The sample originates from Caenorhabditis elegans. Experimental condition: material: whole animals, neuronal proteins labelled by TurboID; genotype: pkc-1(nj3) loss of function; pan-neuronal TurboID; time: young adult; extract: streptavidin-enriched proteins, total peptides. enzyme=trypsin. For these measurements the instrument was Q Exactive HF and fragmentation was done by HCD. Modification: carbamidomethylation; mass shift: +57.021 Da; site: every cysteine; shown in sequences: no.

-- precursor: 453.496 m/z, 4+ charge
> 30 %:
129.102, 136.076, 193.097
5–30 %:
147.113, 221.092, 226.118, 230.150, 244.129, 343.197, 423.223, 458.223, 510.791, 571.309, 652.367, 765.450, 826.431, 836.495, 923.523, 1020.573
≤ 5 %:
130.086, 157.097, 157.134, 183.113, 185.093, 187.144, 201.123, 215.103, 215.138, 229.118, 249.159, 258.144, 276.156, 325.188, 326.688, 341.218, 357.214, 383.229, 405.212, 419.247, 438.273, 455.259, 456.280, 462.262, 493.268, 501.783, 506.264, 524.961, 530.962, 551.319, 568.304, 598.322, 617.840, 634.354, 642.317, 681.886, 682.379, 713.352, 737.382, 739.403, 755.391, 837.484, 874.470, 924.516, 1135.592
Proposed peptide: GYLDKVDPSAITKFEK
P(correct): 0.99
PTMs: none
Chemical formula: C83H131N19O26
Calculated mass: 1809.9513 Da
Matched intensity: 88%
Protein: ATP synthase subunit alpha, mitochondrial (atp-1, Q9XXK1)
Protein positions: 479-494
Species: Caenorhabditis elegans
Neutral mass: 1809.955 Da
Annotation:
y1	147.113
y2	276.156
y3	423.223
y4	551.319
y5	652.367
y5^2+	326.688
y6	765.450
y6^2+	383.229
y7	836.495
y8	923.523
y8^2+	462.262
y9	1020.573
y9^2+	510.791
y10	1135.592
y10^2+	568.304
y11^2+	617.840
y12^2+	681.886
y13^2+	739.403
y13^3+	493.268
y14^3+	530.962
b2	221.092
y1-H2O	129.102
y1-NH3	130.086
y2-H2O	258.144
y3-H2O	405.212
y5-H2O	634.354
y9-H2O^2+	501.783
a2	193.097
internal PS-CO	157.097
internal PS	185.093
internal IT-CO	187.144
internal LD-CO	201.123
internal VD	215.103
internal IT	215.138
internal LD	229.118
internal TK	230.150
internal DK	244.129
internal DKV	343.197
internal LDK	357.214
internal LDKV	456.280
internal DKVD	458.223
internal TKFE	506.264
imm Y	136.076